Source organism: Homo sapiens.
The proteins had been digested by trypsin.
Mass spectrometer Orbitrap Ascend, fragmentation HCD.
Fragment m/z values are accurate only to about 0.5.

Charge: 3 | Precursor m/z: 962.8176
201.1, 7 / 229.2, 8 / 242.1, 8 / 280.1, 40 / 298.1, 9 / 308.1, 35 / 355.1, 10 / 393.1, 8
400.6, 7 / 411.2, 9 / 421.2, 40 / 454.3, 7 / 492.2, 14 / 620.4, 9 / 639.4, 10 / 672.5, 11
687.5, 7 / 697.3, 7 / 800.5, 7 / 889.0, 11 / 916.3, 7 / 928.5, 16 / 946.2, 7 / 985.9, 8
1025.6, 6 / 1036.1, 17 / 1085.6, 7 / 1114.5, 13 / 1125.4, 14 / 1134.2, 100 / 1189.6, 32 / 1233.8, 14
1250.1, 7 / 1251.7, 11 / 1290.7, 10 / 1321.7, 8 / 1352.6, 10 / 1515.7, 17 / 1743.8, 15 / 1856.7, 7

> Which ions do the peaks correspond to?
242.1: y2 | 280.1: a2 | 308.1: b2 | 355.1: y3 | 393.1: a3 | 400.6: y7(2+) | 421.2: b3 | 492.2: b4 | 620.4: b5 | 672.5: y6 | 800.5: y7 | 928.5: y8 | 985.9: y16(2+) | 1036.1: y17(2+) | 1085.6: y18(2+) | 1114.5: y9 | 1125.4: y19-H2O(2+) or y19-NH3(2+) | 1134.2: y19(2+) | 1189.6: y20-NH3(2+) or y20-H2O(2+) | 1233.8: y21(2+) | 1251.7: y10 | 1352.6: y11 | 1515.7: y12 | 1743.8: y14 | 1856.7: y15

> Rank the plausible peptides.
C[+57.0215]FLAQPVTLLDIYTHWQQTSELGR[+10.0083] 99%

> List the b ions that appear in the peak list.
b2, b3, b4 and b5.

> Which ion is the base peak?
m/z 1134.2 is due to y19(2+), that is, the last 19 residues (PVTLLDIYTHWQQTSELGR), charge 2+.